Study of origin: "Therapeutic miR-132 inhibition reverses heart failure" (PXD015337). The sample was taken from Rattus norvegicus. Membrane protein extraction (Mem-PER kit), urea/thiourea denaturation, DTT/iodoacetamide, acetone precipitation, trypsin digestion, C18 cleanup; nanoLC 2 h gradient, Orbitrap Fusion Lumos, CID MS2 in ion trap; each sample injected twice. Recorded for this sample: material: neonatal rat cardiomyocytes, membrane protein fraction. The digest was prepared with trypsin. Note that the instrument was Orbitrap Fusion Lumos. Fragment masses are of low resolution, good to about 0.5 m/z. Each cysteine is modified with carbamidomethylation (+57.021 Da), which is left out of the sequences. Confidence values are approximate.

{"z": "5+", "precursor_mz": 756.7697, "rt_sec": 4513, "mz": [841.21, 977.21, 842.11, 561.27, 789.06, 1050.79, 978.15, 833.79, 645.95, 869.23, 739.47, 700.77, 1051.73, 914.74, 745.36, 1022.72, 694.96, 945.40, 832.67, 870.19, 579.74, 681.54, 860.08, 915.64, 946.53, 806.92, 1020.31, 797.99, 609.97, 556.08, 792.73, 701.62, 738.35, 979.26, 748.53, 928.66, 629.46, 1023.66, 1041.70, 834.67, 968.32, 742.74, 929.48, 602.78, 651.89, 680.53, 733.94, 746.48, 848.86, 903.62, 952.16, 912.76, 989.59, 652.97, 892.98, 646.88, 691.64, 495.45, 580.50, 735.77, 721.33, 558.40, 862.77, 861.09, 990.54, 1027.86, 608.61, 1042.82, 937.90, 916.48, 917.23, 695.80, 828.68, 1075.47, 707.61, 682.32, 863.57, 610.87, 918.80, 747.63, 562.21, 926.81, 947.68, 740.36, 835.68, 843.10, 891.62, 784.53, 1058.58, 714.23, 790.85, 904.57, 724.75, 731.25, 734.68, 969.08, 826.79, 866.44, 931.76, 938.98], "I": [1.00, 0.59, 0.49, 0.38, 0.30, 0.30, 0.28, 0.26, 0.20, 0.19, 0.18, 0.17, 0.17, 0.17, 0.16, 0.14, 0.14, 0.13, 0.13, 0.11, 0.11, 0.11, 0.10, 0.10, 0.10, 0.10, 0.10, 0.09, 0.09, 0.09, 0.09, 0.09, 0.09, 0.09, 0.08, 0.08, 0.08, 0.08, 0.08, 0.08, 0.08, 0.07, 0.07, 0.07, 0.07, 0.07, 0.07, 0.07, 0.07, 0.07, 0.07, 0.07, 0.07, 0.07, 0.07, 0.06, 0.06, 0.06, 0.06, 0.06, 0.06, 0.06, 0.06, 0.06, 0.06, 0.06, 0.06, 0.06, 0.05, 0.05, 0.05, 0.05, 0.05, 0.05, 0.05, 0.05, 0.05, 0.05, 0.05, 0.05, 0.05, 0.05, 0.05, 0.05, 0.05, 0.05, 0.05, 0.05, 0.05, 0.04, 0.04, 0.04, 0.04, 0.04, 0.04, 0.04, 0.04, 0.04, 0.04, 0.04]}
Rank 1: FFSDRETFHDIAQAASEFPGAQHYVGGNAALIGQK
Assignment confidence: 0.99
PTMs: none | Formula: C170H247N47O52 | Calculated mass: 3778.8128 Da | Precursor error: -0.2 ppm | Explained intensity: 27% | Backbone bonds with an ion: 7 of 34 | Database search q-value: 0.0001 | Neutral mass: 3778.812 Da | Residues whose order the peaks leave open: F1-Q13, S16-E17, P19-V25, G26-A29, L31-K35
Peak labels: [(841.21, "y17^2"), (977.21, "b17^2"), (561.27, "y17^3"), (1050.79, "b18^2"), (914.74, "y18^2"), (1022.72, "y20^2"), (797.99, "b13^2"), (928.66, "y10"), (629.46, "y6"), (558.40, "y5")]